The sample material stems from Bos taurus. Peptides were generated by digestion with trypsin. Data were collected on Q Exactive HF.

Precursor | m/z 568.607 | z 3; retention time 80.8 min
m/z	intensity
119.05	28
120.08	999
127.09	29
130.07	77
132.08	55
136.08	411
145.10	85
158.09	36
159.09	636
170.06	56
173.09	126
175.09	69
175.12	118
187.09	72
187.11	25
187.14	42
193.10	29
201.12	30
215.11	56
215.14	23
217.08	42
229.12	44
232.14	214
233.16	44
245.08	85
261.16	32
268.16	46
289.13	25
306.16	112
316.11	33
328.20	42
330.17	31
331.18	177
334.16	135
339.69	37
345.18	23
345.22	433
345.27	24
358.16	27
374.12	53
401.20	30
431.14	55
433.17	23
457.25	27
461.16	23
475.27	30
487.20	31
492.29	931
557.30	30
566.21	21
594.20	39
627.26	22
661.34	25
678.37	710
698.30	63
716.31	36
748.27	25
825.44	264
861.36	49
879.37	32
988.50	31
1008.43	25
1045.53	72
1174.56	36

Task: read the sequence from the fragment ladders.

The precursor has m/z 568.607 and charge 3+, which gives a neutral mass of 1702.799 Da.

y series, C-terminal end first, starting from the mass of water plus a proton (19.018):
y1 175.12: +156.10 = R
y2 232.14: +57.02 = G
y3 345.22: +113.08 = L/I
y4 492.29: +147.07 = F
y5 678.37: +186.08 = W
y6 825.44: +147.07 = F
y7 988.50: +163.06 = Y
y8 1045.53: +57.03 = G
y9 1174.56: +129.03 = E
The whole peptide (MH+) lies 529.25 above the last y ion, matching a gap, left open

With a proton (1.007) as the starting point, the b ladder from the N-terminus reads:
b2 173.09: +172.08 = a gap that could be A + T
b4 401.20: +228.11 = a gap that could be D + L/I, or E + V, or M + P
b? 716.31: +315.11 = a gap that could be E + W
b? 879.37: +163.06 = Y

Given the precursor mass, the b ion at 401.20 and the y ion at 1174.56 break bonds that are 129.05 apart: E

So far the sequence reads [gap 172.08][gap 228.11]EEGYFWFLGR, with masses in place of the unread parts. I and L are not distinguished.

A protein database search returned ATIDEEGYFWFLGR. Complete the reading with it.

172.08 = AT (calculated 172.085)
228.11 = ID (calculated 228.111)
The peptide's calculated mass is 1702.799 Da.

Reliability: 0.99
Marked peaks:
120.08	F immonium
136.08	Y immonium
145.10	a(2)
158.09	y(1)-17
159.09	W immonium
173.09	b(2)
175.12	y(1)
187.14	internal TI-28
201.12	internal ID-28
215.11	y(2)-17
215.14	internal TI
217.08	internal DE-28
229.12	internal ID
232.14	y(2)
233.16	internal FL-28
245.08	internal DE
261.16	internal FL
268.16	b(3)-18
306.16	internal FW-28
316.11	internal EEG
328.20	y(3)-17
330.17	internal TID
331.18	y(5)-17^2
334.16	internal FW
339.69	y(5)^2
345.22	y(3)
358.16	internal IDE
374.12	internal DEE
401.20	b(4)
431.14	internal DEEG
475.27	y(4)-17
487.20	internal IDEE
492.29	y(4)
661.34	y(5)-17
678.37	y(5)
698.30	b(7)-18
716.31	b(7)
825.44	y(6)
861.36	b(8)-18
879.37	b(8)
988.50	y(7)
1008.43	b(9)-18
1045.53	y(8)
1174.56	y(9)